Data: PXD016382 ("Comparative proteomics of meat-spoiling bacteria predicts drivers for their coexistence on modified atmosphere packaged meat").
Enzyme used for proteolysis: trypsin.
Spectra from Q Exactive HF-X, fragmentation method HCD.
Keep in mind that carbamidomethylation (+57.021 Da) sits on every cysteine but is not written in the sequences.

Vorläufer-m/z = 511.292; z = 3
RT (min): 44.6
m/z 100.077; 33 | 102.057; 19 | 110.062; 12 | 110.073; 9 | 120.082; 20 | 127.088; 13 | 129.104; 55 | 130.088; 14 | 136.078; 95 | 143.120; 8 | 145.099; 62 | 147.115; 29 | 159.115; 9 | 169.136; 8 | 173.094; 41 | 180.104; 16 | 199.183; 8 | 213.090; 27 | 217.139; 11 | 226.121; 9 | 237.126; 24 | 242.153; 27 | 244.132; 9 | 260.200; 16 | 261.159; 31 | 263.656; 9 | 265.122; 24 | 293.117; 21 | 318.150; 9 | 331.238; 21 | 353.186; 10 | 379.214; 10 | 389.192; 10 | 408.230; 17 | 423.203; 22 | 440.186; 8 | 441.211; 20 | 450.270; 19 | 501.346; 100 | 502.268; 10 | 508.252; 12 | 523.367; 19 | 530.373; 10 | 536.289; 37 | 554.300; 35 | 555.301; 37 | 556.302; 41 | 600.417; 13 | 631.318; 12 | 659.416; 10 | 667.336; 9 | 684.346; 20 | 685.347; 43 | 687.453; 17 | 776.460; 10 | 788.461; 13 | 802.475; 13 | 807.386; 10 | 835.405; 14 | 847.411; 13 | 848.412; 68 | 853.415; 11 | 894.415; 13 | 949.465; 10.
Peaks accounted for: 147.115 y1 +K; 530.373 y5; 659.416 y6 +E; 788.461 y7 +E; 389.192 b3 +LM[Oxidation]Q; 631.318 b5 +LE; 129.104 y1-H2O; 130.088 y1-NH3; 102.057 imm. E
Peptide call: LM[Oxidation]QLEIEEAALKK
Confidence: strong
Could also be: -
PTMs: oxidation on M2 | Molecular formula: C67H118N16O22S
Likely also present: ATYEFFNK (2+, m/z 510.25): 173.094 b2; 261.159 y2; 408.230 y3; 555.301 y4; 684.346 y5; 847.411 y6